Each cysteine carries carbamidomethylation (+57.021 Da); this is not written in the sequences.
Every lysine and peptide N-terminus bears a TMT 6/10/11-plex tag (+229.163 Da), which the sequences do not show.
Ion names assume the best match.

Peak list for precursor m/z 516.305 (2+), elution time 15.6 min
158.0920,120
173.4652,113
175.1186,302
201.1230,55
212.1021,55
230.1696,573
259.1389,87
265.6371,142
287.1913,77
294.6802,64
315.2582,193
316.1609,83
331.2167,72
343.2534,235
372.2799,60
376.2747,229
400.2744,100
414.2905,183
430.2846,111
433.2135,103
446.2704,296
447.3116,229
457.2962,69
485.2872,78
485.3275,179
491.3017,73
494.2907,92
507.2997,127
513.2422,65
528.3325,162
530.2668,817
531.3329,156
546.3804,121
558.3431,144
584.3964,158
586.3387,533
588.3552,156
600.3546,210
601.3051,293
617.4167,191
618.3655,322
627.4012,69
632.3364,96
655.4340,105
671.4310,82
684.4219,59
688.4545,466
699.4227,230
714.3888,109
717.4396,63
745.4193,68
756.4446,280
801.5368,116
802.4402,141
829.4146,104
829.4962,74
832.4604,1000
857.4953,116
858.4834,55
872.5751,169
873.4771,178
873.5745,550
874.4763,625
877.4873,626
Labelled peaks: 230.1696 is cleaved tag, 586.3387 is b4, 175.1186 is y1, 446.2704 is y4, 756.4446 is b6, 699.4227 is b5, 558.3431 is a4, 507.2997 is precursor-H2O++, 158.0920 is y1-NH3, 857.4953 is b7, 400.2744 is b2, 632.3364 is y6, 259.1389 is y2-NH3, 316.1609 is y3-NH3, 671.4310 is a5, 287.1913 is b1, 829.4962 is a7, 457.2962 is b3, 745.4193 is y7, 372.2799 is a2
Likeliest peptide: GLGELGTR, 0.99
Modified residues: only the fixed ones
Backbone bonds with an ion: 7 of 7
Source protein: Multifunctional tryptophan biosynthesis protein (CTHT_0070860, G0SFH6)
Location: 736-743
Observed mass: 1030.595 Da
Stretches of unproven order: none

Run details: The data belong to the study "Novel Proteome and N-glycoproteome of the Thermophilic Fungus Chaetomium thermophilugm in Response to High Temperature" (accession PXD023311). Sample origin: Thermochaetoides thermophila. Conditions of this sample: strain: CGMCC 3.17990; material: mycelium; medium: CCM medium; time: 3 days growth; temperature: 30, 50 and 55 °C mixed in one TMT set; fraction: 4. Peptides were produced with trypsin as the protease. Instrument: Q Exactive Plus (fragmentation by HCD).